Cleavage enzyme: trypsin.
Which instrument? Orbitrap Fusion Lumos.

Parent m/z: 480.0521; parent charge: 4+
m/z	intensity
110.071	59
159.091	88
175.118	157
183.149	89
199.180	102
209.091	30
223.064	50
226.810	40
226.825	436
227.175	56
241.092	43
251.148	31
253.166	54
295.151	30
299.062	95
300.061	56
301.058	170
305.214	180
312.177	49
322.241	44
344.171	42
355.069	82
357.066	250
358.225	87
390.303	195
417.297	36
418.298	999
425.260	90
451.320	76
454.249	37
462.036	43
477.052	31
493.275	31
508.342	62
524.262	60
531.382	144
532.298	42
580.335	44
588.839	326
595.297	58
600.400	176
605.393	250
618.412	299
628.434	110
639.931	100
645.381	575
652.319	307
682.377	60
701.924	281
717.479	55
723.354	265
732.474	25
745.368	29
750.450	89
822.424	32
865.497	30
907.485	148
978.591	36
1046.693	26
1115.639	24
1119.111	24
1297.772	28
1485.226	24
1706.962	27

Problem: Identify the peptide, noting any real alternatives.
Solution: [TMTpro]-IPLILRPQAWLHR
Probability: 99%

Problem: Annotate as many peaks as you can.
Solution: 110.071 -> imm. H | 159.091 -> imm. W | 175.118 -> y1 | 199.180 -> internal-LI-CO | 227.175 -> internal-LI | 251.148 -> internal-LH | 295.151 -> y2-NH3 | 305.214 -> tag ion | 312.177 -> y2 | 390.303 -> a1 | 418.298 -> b1 | 425.260 -> y3 | 454.249 -> y7++ | 532.298 -> y8++ | 588.839 -> y9++ | 618.412 -> b8++ | 628.434 -> b3 | 645.381 -> y10++ | 682.377 -> y5 | 701.924 -> y11++ | 750.450 -> y12++ | 907.485 -> y7